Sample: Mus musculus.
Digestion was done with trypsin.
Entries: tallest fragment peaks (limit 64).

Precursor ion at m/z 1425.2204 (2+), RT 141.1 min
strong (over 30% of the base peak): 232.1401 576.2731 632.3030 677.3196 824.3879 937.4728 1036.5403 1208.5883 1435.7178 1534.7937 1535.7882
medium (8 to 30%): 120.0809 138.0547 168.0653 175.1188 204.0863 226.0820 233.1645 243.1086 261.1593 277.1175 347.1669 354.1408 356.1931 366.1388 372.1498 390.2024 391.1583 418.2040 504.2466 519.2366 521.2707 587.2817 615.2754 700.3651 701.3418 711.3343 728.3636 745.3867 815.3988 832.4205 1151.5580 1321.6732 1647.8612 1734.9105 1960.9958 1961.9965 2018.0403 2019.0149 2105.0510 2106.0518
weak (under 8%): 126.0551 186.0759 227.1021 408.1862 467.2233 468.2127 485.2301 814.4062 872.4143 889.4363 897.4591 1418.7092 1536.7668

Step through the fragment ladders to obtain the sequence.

The precursor's neutral mass is 2848.426 Da, given m/z 1425.2204 and charge 2+.

We read the y series from the C-terminus, starting from water plus a proton (19.018):
y1 175.1188: +156.1010 = R
y2 232.1401: +57.0213 = G
y3 347.1669: +115.0268 = D
y4 418.2040: +71.0371 = A
y6 576.2731: +158.0691 = a gap that fits A + S, or G + T (order open)
y7 677.3196: +101.0465 = T
y8 824.3879: +147.0683 = F
y9 937.4728: +113.0849 = L/I
y10 1036.5403: +99.0675 = V
y11 1151.5580: +115.0177 = D
y12 1208.5883: +57.0303 = G
y13 1321.6732: +113.0849 = L/I
y14 1435.7178: +114.0446 = N
y15 1534.7937: +99.0759 = V
y16 1647.8612: +113.0675 = L/I
y17 1734.9105: +87.0493 = S
y19 1960.9958: +226.0853 = a gap that fits E + P (order open)
y21 2105.0510: +144.0552 = a gap that fits G + S (order open)
From the final y ion to the whole peptide (MH+): 744.38 = an unread stretch

b series, N-terminal residue first, counted from a proton (1.007):
b2 261.1593: +260.1520 = a gap that fits F + L/I (order open)
b3 390.2024: +129.0431 = E
b4 504.2466: +114.0442 = N
b5 632.3030: +128.0564 = Q
b6 745.3867: +113.0837 = L/I
b7 832.4205: +87.0338 = S
b8 889.4363: +57.0158 = G

Result: {260.1520}ENQLSG{226.0853}SLVNLGDVLFT{158.0691}ADGR, incomplete where a mass is shown. Read L as L or I.

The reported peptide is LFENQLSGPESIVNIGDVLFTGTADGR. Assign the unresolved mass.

LF accounts for the 260.1520 gap (calc. 260.152).
PE accounts for the 226.0853 gap (calc. 226.095).
GT accounts for the 158.0691 gap (calc. 158.069).
Its calculated mass is 2848.424 Da, and the precursor gives 2848.426.

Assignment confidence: 99%
Peak labels: 175.1188 y1, 232.1401 y2, 347.1669 y3, 418.2040 y4, 576.2731 y6, 677.3196 y7, 824.3879 y8, 937.4728 y9, 1036.5403 y10, 1151.5580 y11, 1208.5883 y12, 1321.6732 y13, 1435.7178 y14, 1534.7937 y15, 1647.8612 y16, 1734.9105 y17, 1960.9958 y19, 2105.0510 y21, 261.1593 b2, 390.2024 b3, 504.2466 b4, 632.3030 b5, 745.3867 b6, 832.4205 b7, 889.4363 b8, 615.2754 b5-17, 728.3636 b6-17, 814.4062 b7-18, 815.3988 b7-17, 872.4143 b8-17, 233.1645 a2, 227.1021 int. PE, 243.1086 int. NQ, 277.1175 int. FE, 354.1408 int. ENQ-18, 356.1931 int. NQL, 372.1498 int. ENQ, 391.1583 int. FEN, 120.0809 immonium F, 1535.7882 y15 M+1, 1961.9965 y19 M+1, 2106.0518 y21 M+1